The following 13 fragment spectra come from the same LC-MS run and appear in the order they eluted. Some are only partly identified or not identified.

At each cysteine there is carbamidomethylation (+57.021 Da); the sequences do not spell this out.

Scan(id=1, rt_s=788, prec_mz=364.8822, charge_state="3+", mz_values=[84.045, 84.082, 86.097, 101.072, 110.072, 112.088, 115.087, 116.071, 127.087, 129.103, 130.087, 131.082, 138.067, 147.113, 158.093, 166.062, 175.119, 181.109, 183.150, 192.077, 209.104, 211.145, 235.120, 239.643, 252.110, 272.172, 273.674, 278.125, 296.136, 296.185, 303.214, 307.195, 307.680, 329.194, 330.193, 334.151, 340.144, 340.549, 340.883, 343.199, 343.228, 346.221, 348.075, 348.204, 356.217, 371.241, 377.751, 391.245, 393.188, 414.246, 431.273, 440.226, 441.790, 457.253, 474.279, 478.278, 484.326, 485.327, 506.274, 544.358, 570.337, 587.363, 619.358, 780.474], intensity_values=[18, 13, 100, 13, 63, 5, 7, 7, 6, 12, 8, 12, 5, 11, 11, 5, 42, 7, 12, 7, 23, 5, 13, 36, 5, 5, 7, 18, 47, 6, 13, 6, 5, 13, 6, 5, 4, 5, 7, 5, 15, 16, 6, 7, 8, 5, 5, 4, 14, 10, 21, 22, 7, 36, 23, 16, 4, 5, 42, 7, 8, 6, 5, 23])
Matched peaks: y1 at 175.12, y2 at 346.22, y3 at 474.28, y4 at 587.36, b3 at 296.14, b4 at 393.19, b5 at 506.27, b6 at 619.36, y1-NH3 at 158.09, y2-NH3 at 329.19, y3-NH3 at 457.25, y4-NH3 at 570.34, y6-NH3 at 780.47, b3-H2O at 278.13, a2 at 131.08, a5 at 478.28, internal AH-CO at 181.11, internal PL-CO at 183.15, internal AH at 209.10, internal PL at 211.15, internal HP at 235.12, internal HPL at 348.20, Imm-Q-NH3 at 84.05, Imm-L/I at 86.10, Imm-Q at 101.07, Imm-H at 110.07, Imm-R-NH3 at 112.09
Top candidate: SAHPLLQK(carb)R [0.90]
Molecular formula: C47H81N17O13 | Cleavages seen: 6 of 8 | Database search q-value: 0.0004 | Protein's organism: Candidatus Nitrospira | Measured neutral mass: 1091.625 Da

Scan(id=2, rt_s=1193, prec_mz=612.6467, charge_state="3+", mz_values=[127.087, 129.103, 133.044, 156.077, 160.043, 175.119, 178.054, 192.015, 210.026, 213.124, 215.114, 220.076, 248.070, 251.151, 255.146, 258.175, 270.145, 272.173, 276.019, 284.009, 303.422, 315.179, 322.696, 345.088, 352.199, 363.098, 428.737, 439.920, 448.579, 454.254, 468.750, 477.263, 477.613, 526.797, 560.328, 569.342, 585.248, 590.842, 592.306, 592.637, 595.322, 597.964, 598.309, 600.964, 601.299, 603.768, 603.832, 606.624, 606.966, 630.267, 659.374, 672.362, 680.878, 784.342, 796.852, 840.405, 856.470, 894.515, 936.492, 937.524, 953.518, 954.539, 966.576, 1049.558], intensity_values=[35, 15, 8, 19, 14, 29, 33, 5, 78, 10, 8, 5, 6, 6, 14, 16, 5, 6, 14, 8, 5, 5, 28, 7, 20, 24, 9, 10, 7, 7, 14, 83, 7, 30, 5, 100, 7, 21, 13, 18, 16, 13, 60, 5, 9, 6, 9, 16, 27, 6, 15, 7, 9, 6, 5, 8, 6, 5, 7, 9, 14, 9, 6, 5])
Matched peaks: y1 at 175.12, y4 2+ at 258.18, y5 2+ at 322.70, y7 at 856.47, y7 2+ at 428.74, y8 at 953.52, y8 2+ at 477.26, y9 2+ at 526.80, y11 2+ at 680.88, b2 at 248.07, b3 at 363.10, b6 at 784.34, y8-NH3 at 936.49, y8-NH3 2+ at 468.75, y10-NH3 2+ at 603.83, y11-NH3 2+ at 672.36, b3-H2O at 345.09, a1 at 133.04, a2 at 220.08, parent-NH3 3+ at 606.97
Top candidate: CSDLHK(carb)VPPDELRAR [0.55]
Measured neutral mass: 1834.918 Da

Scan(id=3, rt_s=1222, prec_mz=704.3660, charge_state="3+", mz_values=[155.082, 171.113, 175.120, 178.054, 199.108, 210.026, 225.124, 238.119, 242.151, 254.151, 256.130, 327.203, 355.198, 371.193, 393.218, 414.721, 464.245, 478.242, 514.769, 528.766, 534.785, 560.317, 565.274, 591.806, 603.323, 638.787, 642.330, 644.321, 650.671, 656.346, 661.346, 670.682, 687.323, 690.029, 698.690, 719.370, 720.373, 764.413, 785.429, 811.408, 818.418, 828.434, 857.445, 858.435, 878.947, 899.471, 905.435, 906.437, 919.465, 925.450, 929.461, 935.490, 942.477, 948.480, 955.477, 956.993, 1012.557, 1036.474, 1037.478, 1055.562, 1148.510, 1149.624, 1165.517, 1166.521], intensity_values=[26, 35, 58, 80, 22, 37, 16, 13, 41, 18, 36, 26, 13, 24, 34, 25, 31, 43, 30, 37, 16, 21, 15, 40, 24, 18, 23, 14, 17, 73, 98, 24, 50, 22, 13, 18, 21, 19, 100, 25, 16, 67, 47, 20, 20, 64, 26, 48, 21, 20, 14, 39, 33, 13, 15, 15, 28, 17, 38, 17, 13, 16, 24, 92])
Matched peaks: y1 at 175.12, y5 at 603.32, y7 at 828.43, y7 2+ at 414.72, y8 at 942.48, y9 at 1055.56, y15 2+ at 878.95, y17 2+ at 956.99, y18 3+ at 670.68, b2 at 199.11, b3 at 256.13, b4 at 355.20, b9 at 919.47, b10 2+ at 528.77, b12 2+ at 642.33, y7-NH3 at 811.41, y8-NH3 at 925.45, y17-NH3 2+ at 948.48, b3-H2O at 238.12, a2 at 171.11, a4 at 327.20, parent-NH3 3+ at 698.69, internal PGV at 254.15
Top candidate: TPGVGEHQLHINPQAAK(carb)DR [0.80]
Measured neutral mass: 2110.076 Da

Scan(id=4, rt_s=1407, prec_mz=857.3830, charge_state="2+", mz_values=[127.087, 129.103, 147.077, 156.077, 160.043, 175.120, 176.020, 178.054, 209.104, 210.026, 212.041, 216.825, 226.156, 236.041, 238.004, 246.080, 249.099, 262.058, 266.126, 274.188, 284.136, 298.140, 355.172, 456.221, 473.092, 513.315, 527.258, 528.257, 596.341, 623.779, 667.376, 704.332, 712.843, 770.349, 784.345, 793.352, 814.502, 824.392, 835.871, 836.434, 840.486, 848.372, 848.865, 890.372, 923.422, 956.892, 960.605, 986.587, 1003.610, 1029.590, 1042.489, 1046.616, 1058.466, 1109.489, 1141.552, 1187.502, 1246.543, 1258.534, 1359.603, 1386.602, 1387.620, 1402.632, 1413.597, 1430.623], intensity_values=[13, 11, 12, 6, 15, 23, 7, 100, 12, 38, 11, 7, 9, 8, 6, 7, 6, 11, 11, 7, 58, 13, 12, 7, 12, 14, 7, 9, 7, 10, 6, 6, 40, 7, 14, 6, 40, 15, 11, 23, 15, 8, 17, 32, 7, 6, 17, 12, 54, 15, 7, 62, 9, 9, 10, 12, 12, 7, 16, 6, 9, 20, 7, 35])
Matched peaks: y1 at 147.08, y2 at 284.14, y3 at 355.17, y4 at 456.22, y5 at 527.26, y8 at 824.39, y13 2+ at 712.84, y14 2+ at 770.35, b7 at 890.37, b9 at 1058.47, b10 at 1187.50, b11 at 1258.53, b13 at 1430.62, b14 2+ at 784.35, y2-H2O at 266.13, y13-NH3 2+ at 704.33, b13-NH3 at 1413.60, a13 at 1402.63, parent-H2O 2+ at 848.37, parent-NH3 2+ at 848.87, internal EPA at 298.14
Top candidate: (carb)-MDVRESEPAEATAHQ [0.55]
Measured neutral mass: 1712.751 Da

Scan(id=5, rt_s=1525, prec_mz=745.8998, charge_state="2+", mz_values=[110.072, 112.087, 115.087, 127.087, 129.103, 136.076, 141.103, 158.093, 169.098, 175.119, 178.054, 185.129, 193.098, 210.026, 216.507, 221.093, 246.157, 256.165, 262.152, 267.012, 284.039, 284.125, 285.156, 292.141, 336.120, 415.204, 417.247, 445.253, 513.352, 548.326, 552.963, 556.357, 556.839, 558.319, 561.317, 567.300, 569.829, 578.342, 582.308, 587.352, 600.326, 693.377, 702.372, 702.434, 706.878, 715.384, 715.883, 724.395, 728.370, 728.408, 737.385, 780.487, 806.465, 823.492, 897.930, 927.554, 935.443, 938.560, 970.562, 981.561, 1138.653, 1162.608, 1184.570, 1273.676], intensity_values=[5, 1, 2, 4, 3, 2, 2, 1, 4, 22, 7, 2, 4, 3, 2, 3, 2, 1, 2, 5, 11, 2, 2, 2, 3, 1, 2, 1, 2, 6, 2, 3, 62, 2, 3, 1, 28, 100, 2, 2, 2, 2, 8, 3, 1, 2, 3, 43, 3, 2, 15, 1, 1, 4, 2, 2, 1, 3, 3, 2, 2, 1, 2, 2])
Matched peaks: y1 at 175.12, y4 at 556.36, y10 2+ at 578.34, b2 at 221.09, b3 at 336.12, b9 at 935.44, y1-NH3 at 158.09, y7-NH3 at 823.49, y8-NH3 at 970.56, y10-NH3 at 1138.65, y10-NH3 2+ at 569.83, a2 at 193.10, parent-NH3 2+ at 737.39, internal PA-CO at 141.10, internal PA at 169.10, internal DPA at 284.13, internal PAFGAR at 600.33, Imm-R-NH3 at 112.09, Imm-Y at 136.08
Top candidate: GYDPAFGARPLK(carb)R [0.35]
Measured neutral mass: 1489.785 Da

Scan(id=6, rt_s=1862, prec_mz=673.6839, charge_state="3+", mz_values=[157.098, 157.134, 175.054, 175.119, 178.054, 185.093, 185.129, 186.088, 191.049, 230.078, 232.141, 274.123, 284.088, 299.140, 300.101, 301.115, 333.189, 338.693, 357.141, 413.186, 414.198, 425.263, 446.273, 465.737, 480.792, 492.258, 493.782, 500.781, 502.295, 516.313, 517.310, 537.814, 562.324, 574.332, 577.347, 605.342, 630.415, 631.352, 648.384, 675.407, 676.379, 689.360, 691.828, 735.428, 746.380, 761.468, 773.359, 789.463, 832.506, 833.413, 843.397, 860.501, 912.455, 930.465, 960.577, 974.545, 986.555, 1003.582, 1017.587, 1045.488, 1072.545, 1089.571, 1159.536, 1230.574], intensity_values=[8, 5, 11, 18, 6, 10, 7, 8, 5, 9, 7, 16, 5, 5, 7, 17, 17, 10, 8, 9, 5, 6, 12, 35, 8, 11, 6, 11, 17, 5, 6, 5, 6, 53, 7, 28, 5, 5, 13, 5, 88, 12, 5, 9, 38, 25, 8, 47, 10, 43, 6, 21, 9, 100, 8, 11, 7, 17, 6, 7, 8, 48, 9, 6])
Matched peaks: y1 at 175.12, y2 at 232.14, y3 at 333.19, y4 at 446.27, y5 at 517.31, y6 at 574.33, y7 at 689.36, y8 at 746.38, y9 at 833.41, y10 at 930.47, y10 2+ at 465.74, y11 at 1045.49, y12 at 1159.54, y13 at 1230.57, b4 at 492.26, b5 at 605.34, b6 at 676.38, b6 2+ at 338.69, b7 at 789.46, b8 at 860.50, b9 at 974.55, b10 at 1089.57, y10-H2O at 912.46, b10-NH3 at 1072.55, a5 at 577.35, a6 at 648.38, a7 at 761.47, a8 at 832.51, internal PS-CO at 157.10, internal IA-CO at 157.13, internal PS at 185.09, internal IA at 185.13, internal AN at 186.09, internal ND at 230.08, internal AND at 301.12, internal DPSG at 357.14, internal IAND at 414.20
Top candidate: RAYTIAIANDPSGN(deam)GAITGR [0.99]
Molecular formula: C85H139N27O30 | Cleavages seen: 16 of 19 | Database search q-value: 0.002 | Protein's organism: Candidatus Nitrospira | Measured neutral mass: 2018.030 Da

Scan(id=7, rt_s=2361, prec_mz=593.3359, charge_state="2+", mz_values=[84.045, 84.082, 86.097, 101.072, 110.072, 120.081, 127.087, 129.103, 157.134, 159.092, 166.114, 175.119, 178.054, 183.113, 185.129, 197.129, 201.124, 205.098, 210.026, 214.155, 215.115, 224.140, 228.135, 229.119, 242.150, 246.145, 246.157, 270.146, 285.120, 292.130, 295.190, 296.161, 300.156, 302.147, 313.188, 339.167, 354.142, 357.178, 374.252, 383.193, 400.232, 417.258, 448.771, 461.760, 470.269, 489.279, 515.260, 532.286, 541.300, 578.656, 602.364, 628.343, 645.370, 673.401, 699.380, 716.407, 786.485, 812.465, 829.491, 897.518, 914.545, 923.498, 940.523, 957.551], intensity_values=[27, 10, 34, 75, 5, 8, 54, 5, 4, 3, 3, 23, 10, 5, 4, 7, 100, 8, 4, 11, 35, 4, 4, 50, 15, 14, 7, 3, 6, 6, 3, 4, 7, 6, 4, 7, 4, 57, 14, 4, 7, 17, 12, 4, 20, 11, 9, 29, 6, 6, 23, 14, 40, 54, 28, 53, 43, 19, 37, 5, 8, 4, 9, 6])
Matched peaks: y1 at 175.12, y2 at 246.16, y3 at 417.26, y4 at 532.29, y5 at 645.37, y6 at 716.41, y7 at 829.49, y8 at 957.55, b2 at 229.12, b3 at 357.18, b5 at 541.30, y3-NH3 at 400.23, y4-NH3 at 515.26, y5-NH3 at 628.34, y6-NH3 at 699.38, y7-NH3 at 812.47, b3-H2O at 339.17, b8-H2O 2+ at 461.76, a2 at 201.12, internal LA-CO at 157.13, internal LA at 185.13, internal LQ-CO at 214.16, internal LQ at 242.15, internal ALD at 300.16, internal QLA at 313.19, Imm-Q-NH3 at 84.05, Imm-L/I at 86.10, Imm-Q at 101.07
Top candidate: DLQLALDK(carb)AR [0.90]
Molecular formula: C50H88N16O17 | Cleavages seen: 8 of 9 | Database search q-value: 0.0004 | Protein's organism: Candidatus Nitrospira | Measured neutral mass: 1184.657 Da

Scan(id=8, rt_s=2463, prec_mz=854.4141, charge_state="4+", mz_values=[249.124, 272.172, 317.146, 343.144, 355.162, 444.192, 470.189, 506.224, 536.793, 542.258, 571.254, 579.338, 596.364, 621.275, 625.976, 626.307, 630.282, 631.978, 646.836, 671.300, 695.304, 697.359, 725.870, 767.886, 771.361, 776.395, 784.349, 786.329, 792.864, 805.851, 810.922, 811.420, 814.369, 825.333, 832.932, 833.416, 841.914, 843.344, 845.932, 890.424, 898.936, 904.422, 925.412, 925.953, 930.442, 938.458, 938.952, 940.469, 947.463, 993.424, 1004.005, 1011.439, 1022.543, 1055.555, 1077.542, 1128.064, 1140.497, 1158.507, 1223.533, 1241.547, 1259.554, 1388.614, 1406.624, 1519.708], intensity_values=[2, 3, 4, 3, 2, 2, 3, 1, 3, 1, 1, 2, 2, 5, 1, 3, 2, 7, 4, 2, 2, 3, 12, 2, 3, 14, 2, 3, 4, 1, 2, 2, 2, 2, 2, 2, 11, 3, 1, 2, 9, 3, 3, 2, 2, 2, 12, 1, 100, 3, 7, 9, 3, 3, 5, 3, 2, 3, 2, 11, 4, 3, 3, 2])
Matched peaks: y2 at 272.17, y5 at 596.36, y9 2+ at 536.79, y11 2+ at 646.84, y12 2+ at 697.36, y13 2+ at 725.87, y14 2+ at 776.40, y15 2+ at 841.91, y16 2+ at 898.94, y17 2+ at 947.46, y17 3+ at 631.98, y18 2+ at 1004.01, y19 2+ at 1077.54, y20 2+ at 1128.06, b4 at 317.15, b6 at 542.26, b7 at 671.30, b8 at 786.33, b9 at 843.34, b11 at 1011.44, b12 at 1158.51, b13 at 1259.55, b14 at 1406.62, b15 at 1519.71, y5-NH3 at 579.34, y9-NH3 at 1055.56, y14-NH3 2+ at 767.89, y16-NH3 2+ at 890.42, y17-H2O 2+ at 938.46, y17-NH3 2+ at 938.95, b9-H2O at 825.33, b11-H2O at 993.42, b12-H2O at 1140.50, b13-H2O at 1241.55, b14-H2O at 1388.61, internal FT at 249.12, internal PNM at 343.14, internal PQE at 355.16, internal PNMT at 444.19, internal PQED at 470.19
Top candidate: ATGSPQEDGPAFTFIPNMTGTGYPQNHPARPR selected as M+2 [0.99]
Molecular formula: C149H222N44O47S | Cleavages seen: 19 of 31 | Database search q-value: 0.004 | Protein's organism: Candidatus Nitrospira | Measured neutral mass: 3413.627 Da (M+2 peak)

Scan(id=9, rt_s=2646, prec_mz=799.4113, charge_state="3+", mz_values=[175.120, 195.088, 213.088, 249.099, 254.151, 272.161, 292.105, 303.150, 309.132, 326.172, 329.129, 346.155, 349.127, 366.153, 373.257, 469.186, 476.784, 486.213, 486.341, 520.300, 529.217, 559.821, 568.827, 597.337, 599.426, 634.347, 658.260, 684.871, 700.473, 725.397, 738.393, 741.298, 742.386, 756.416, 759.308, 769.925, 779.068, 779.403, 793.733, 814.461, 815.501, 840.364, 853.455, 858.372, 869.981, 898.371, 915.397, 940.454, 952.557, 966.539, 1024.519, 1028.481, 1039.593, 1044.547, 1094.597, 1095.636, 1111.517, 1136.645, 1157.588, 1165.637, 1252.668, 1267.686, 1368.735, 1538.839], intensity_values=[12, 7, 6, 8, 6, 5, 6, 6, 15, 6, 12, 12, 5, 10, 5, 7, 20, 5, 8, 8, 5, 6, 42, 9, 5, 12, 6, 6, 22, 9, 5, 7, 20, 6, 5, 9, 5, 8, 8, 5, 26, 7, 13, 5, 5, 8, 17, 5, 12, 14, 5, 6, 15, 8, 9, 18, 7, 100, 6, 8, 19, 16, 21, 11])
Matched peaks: y1 at 175.12, y3 at 373.26, y4 at 486.34, y5 at 599.43, y6 at 700.47, y7 at 815.50, y8 at 952.56, y8 2+ at 476.78, y9 at 1039.59, y9 2+ at 520.30, y10 at 1136.65, y10 2+ at 568.83, y11 at 1267.69, y11 2+ at 634.35, y12 at 1368.74, y12 2+ at 684.87, y14 at 1538.84, y14 2+ at 769.93, y16 2+ at 869.98, y19 2+ at 1044.55, y20 3+ at 742.39, b2 at 309.13, b3 at 366.15, b4 at 529.22, b5 at 658.26, b6 at 759.31, b7 at 858.37, b8 at 915.40, b9 at 1028.48, y10-H2O 2+ at 559.82, b2-NH3 at 292.11, b3-NH3 at 349.13, b6-H2O at 741.30, b7-H2O at 840.36, b8-NH3 at 898.37, b10-H2O at 1111.52, parent-NH3 3+ at 793.73, internal HG at 195.09, internal GIT-H2O at 254.15, internal GIT at 272.16
Top candidate: (carb)-QHGYETVGITMPSHDTIIVVR [0.90]
Molecular formula: C104H166N30O33S | Cleavages seen: 19 of 20 | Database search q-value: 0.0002 | Protein's organism: Candidatus Nitrospira | Measured neutral mass: 2395.212 Da

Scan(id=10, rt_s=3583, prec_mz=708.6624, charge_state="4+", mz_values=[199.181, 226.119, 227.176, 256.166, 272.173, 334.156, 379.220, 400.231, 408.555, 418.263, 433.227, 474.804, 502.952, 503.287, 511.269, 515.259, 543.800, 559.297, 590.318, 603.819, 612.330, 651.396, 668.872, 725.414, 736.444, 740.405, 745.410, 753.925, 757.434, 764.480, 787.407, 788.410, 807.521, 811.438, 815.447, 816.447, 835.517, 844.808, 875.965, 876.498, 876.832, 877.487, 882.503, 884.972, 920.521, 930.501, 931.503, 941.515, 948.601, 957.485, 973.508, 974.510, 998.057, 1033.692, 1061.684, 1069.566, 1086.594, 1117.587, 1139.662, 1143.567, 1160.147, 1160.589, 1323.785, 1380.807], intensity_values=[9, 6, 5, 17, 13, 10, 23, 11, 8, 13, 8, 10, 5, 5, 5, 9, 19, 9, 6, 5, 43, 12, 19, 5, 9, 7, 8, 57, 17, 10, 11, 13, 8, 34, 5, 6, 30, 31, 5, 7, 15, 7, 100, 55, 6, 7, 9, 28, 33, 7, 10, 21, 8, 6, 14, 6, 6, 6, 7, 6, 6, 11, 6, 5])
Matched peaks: y6 at 757.43, y6 2+ at 379.22, y9 at 1086.59, y9 2+ at 543.80, y10 2+ at 612.33, y10 3+ at 408.56, y11 2+ at 668.87, y12 2+ at 725.41, y13 2+ at 753.93, y13 3+ at 502.95, y14 2+ at 811.44, y15 2+ at 884.97, y15 3+ at 590.32, y16 2+ at 941.52, y17 2+ at 998.06, y20 2+ at 1160.15, y22 3+ at 844.81, y23 3+ at 882.50, b7 at 736.44, b8 at 835.52, b8 2+ at 418.26, b9 at 948.60, b9 2+ at 474.80, b10 at 1061.68, b12 at 1323.79, b13 at 1380.81, y6-NH3 at 740.41, y9-NH3 at 1069.57, y10-NH3 2+ at 603.82, y13-NH3 2+ at 745.41, y15-H2O 2+ at 875.97, a8 at 807.52, a10 at 1033.69, internal IL-CO at 199.18, internal PQ at 226.12, internal IL at 227.18, y13 3+ iso1 at 503.29
Top candidate: AILGRPQVLIFDGLIHSLEPSLRER selected as M+2 [0.99]
Molecular formula: C128H213N37O35 | Cleavages seen: 14 of 24 | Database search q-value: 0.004 | Protein's organism: Candidatus Nitrospira | Measured neutral mass: 2830.620 Da (M+2 peak)

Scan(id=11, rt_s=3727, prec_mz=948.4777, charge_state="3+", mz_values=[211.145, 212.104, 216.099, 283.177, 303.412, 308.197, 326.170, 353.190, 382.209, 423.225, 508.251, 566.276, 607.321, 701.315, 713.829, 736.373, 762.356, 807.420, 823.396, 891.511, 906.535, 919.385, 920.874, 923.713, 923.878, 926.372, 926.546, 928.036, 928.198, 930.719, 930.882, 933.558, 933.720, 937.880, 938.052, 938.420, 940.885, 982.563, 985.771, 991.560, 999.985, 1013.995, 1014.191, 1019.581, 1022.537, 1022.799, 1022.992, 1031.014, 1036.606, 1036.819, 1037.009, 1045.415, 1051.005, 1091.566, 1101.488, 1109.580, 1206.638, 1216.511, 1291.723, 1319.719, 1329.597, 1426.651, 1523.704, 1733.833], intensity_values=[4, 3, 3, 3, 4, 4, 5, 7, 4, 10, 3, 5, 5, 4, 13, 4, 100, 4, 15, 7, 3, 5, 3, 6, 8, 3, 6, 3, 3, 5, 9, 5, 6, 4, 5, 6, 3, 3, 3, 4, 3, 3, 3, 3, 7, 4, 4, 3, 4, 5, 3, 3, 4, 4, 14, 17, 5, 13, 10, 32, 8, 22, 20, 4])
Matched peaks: y4 at 508.25, y5 at 607.32, y7 at 823.40, y8 at 938.42, y9 at 1101.49, y10 at 1216.51, y11 at 1329.60, y12 at 1426.65, y12 2+ at 713.83, y13 at 1523.70, y13 2+ at 762.36, y15 at 1733.83, b3 at 216.10, b10 at 891.51, b11 at 1022.54, b12 at 1109.58, b13 at 1206.64, b14 at 1319.72, b5-H2O at 382.21, b12-H2O at 1091.57, a14 at 1291.72, internal PI at 211.15, internal PIP at 308.20, internal PLD at 326.17, internal PPLD at 423.23, internal PPLDYD at 701.32
Top candidate: GGTLALAGIHMSPIPPLDYDSEVFGER selected as M+1 [0.99]
Molecular formula: C127H196N32O40S | Cleavages seen: 14 of 26 | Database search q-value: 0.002 | Protein's organism: Candidatus Nitrospira | Measured neutral mass: 2842.411 Da (M+1 peak)

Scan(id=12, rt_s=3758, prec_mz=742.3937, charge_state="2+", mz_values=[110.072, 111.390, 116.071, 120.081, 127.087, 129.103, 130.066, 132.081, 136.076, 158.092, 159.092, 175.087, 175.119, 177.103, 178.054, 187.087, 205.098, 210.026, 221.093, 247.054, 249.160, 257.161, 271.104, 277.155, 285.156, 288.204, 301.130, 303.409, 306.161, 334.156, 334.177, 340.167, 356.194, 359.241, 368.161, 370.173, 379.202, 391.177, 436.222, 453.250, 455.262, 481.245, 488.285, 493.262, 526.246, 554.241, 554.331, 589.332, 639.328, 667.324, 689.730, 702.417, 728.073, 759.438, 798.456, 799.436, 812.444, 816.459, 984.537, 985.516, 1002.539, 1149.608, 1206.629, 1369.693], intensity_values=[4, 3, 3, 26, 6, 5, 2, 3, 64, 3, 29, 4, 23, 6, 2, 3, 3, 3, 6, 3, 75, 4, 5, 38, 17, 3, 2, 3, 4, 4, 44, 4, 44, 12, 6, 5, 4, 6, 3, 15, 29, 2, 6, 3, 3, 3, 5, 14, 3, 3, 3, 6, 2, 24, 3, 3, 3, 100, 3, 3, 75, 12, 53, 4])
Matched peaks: y1 at 175.12, y2 at 288.20, y3 at 359.24, y4 at 488.29, y5 at 589.33, y6 at 702.42, y7 at 759.44, y8 at 816.46, y9 at 1002.54, y10 at 1149.61, y11 at 1206.63, y12 at 1369.69, b2 at 277.16, b3 at 334.18, b4 at 481.25, b5 at 667.32, y1-NH3 at 158.09, y8-H2O at 798.46, y8-NH3 at 799.44, y9-H2O at 984.54, y9-NH3 at 985.52, y9-NH3 2+ at 493.26, a2 at 249.16, a4 at 453.25, a5 at 639.33, internal GF-CO at 177.10, internal GF at 205.10, internal YG at 221.09, internal WGG at 301.13, internal FW-CO at 306.16, internal FW at 334.16, internal YGF at 368.16, internal GFW at 391.18, internal YGFW at 554.24, Imm-F at 120.08, Imm-Y at 136.08, Imm-W at 159.09
Top candidate: LYGFWGGLTEALR selected as M+1 [0.99]
Molecular formula: C71H103N17O18 | Cleavages seen: 12 of 12 | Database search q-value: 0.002 | Protein's organism: Candidatus Nitrospira | Measured neutral mass: 1482.773 Da (M+1 peak)

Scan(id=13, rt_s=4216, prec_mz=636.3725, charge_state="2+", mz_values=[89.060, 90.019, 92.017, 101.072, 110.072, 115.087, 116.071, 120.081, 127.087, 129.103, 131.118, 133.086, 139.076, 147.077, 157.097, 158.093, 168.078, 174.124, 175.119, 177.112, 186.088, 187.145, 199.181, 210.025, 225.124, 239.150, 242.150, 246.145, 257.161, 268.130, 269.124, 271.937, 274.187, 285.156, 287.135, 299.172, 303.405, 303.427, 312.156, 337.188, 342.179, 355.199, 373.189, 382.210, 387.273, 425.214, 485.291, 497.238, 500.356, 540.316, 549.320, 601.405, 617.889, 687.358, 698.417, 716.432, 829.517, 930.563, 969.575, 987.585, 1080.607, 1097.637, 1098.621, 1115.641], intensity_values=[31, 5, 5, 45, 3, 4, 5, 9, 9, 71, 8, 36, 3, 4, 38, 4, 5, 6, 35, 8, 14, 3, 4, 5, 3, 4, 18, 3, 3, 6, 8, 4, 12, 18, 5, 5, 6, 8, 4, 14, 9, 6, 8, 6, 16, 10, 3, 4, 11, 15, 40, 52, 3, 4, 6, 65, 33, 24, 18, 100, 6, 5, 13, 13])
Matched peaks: y1 at 175.12, y2 at 274.19, y3 at 387.27, y4 at 500.36, y5 at 601.41, y6 at 716.43, y7 at 829.52, y8 at 930.56, y9 at 987.59, y10 at 1115.64, b1 at 157.10, b2 at 285.16, b3 at 342.18, y1-NH3 at 158.09, y6-H2O at 698.42, y9-H2O at 969.58, y9-H2O 2+ at 485.29, y10-NH3 at 1098.62, y10-H2O 2+ at 549.32, b2-NH3 at 268.13, b4-H2O at 425.21, a1 at 129.10, a2 at 257.16, internal QG at 186.09, internal QGT-H2O at 269.12, internal QGT at 287.14, Imm-Q at 101.07
Top candidate: (carb)-IQGTIDTLLVR [0.85]
Molecular formula: C55H98N16O18 | Cleavages seen: 10 of 10 | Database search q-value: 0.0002 | Protein's organism: Candidatus Nitrospira | Measured neutral mass: 1270.730 Da

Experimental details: The material is from Candidatus Nitrospira inopinata. Cells lysed in urea/thiourea, reduced with DTT, alkylated with iodoacetamide, trypsin digested, desalted on C18 ZipTips; nanoLC-MS on Q Exactive HF, Orbitrap MS 350-1550 m/z at 120,000 resolution. Digestion protease: trypsin. Note that the data were acquired on Q Exactive HF with HCD fragmentation.